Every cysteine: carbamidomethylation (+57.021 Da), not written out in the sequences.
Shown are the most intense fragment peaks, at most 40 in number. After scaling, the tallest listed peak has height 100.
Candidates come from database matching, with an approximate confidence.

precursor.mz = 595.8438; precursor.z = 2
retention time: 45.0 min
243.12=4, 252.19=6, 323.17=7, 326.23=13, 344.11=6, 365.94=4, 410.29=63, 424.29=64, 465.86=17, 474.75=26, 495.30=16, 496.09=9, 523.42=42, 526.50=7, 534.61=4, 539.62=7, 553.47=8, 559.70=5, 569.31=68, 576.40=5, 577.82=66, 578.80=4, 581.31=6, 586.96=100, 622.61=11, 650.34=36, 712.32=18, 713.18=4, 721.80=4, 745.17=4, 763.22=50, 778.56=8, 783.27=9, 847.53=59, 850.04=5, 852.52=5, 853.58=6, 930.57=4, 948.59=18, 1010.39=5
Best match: ELTPQVISAAR(+6.02)
Conf.: confident
Could also be: none found
PTMs: a heavy SILAC label on R11
Elemental formula: C45[13C]6H89N15O17
Theoretical neutral mass: 1189.6762 Da
Precursor mass error: -2.7 ppm
Protein match: Vinculin (Vcl, Q64727)
Location: 670-680
Taxon: Mus musculus
Measured neutral mass: 1189.673 Da
Assignments: precursor-H2O^2 = 586.96; b5 = 569.31; y8^2 = 424.29; y4 = 410.29; y8 = 847.53; y5 = 523.42; b6-H2O = 650.34; y9^2 = 474.75; y9 = 948.59; y9-H2O^2 = 465.86; b3-H2O = 326.23; y6 = 622.61; y3 = 323.17; b3 = 344.11; y2 = 252.19; b2 = 243.12; y9-H2O = 930.57

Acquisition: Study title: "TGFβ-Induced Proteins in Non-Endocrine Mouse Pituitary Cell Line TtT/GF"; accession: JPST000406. The material is from Mus musculus. Recorded for this sample: strain: TtT/GF; material: cultured cells; silac mix: vehicle (light) and TGFβ (heavy); fraction: fraction 15. enzyme=trypsin. Spectra from LTQ Orbitrap. Fragments were measured at unit resolution, so match them within 0.5 m/z.